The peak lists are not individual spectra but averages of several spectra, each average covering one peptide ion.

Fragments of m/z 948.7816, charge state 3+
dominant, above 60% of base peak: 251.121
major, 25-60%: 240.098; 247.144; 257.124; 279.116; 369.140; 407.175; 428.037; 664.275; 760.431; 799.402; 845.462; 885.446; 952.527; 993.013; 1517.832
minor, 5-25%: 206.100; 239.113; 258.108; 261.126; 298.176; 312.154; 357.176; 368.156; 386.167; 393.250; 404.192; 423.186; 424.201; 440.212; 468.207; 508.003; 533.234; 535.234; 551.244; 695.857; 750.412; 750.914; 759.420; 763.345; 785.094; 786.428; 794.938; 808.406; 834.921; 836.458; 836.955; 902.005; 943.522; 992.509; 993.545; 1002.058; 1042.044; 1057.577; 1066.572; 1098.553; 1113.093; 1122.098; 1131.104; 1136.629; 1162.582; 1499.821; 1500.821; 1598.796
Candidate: MFQQEVT[+79.9663]ITAPNGLH[+79.9663]TRPAAQFVK - 75% / MFQQEVTIT[+79.9663]APNGLH[+79.9663]TRPAAQFVK - 10%
These differ only in where the modification sits.
Protein: Phosphocarrier protein HPr (ptsH, P0AA04); Species: Escherichia coli
Fragment matches (first sequence):
251.121	a2
279.116	b2
357.176	int. QEV
368.156	int. QQE-H2O
386.167	int. QQE
393.250	y3
404.192	int. FQQ
407.175	b3
533.234	int. FQQE
535.234	b4
664.275	b5
760.431	y7
763.345	b6
799.402	y14-H2O^2
808.406	y14^2
834.921	y15-H2O^2
885.446	y16-H2O^2
992.509	y18-H3PO4^2
993.013	y18-H3PO4^2 M+1
1042.044	y19-H3PO4^2
1598.796	y14-NH3

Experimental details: The material is from Escherichia coli. How were the ions fragmented? By HCD.